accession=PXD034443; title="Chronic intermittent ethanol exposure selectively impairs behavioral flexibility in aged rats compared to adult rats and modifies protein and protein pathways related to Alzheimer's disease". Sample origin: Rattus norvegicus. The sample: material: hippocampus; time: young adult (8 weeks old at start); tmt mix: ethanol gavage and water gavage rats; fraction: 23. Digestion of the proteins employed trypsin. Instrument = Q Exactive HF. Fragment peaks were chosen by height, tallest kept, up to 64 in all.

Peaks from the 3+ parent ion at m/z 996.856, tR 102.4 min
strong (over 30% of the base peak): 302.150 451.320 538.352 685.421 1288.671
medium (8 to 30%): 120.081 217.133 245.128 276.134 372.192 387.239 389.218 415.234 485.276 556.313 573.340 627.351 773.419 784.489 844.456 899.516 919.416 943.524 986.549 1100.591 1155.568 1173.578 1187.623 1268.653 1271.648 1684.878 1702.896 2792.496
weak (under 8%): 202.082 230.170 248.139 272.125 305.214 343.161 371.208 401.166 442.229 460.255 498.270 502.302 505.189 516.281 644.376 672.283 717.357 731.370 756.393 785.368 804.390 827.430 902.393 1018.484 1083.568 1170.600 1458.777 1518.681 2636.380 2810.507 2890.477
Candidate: QFLLAAEAVDDIPFGITSNSDVFSK(+304.21) (near certain)
Modified residues: a TMTpro tag on K25
Elemental formula: C130[13C]7H211N29[15N]2O43
Theoretical neutral mass: 2987.5453 Da
Share of listed intensity explained: 85%
Protein match: Protein disulfide-isomerase (P4hb, P04785)
Position in protein: 173-197
Protein's organism: Rattus norvegicus
Order not shown by the fragments: Q1-F2, P13-F14, G15-I16
Annotated peaks: y1 = 451.320, y2 = 538.352, y3 = 685.421, y4 = 784.489, y5 = 899.516, y6 = 986.549, y7 = 1100.591, y8 = 1187.623, y9 = 1288.671, y11 = 1458.777, y13 = 1702.896, b2 = 276.134, b3 = 389.218, b4 = 502.302, b5 = 573.340, b6 = 644.376, b7 = 773.419, b8 = 844.456, b9 = 943.524, b11 = 1173.578, y7-17 = 1083.568, y8-17 = 1170.600, y9-17 = 1271.648, y13-18 = 1684.878, b3-18 = 371.208, b3-17 = 372.192, b4-17 = 485.276, b5-17 = 556.313, b6-17 = 627.351, b7-17 = 756.393, b8-17 = 827.430, b11-18 = 1155.568, b12-18 = 1268.653, a2 = 248.139, int(SN) = 202.082, int(PF-28) = 217.133, int(PF) = 245.128, int(AAE) = 272.125, int(PFG) = 302.150, int(AAEA) = 343.161, int(AVDD) = 401.166, int(IPFG) = 415.234, int(PFGIT) = 516.281, F immonium = 120.081, intact tag = 305.214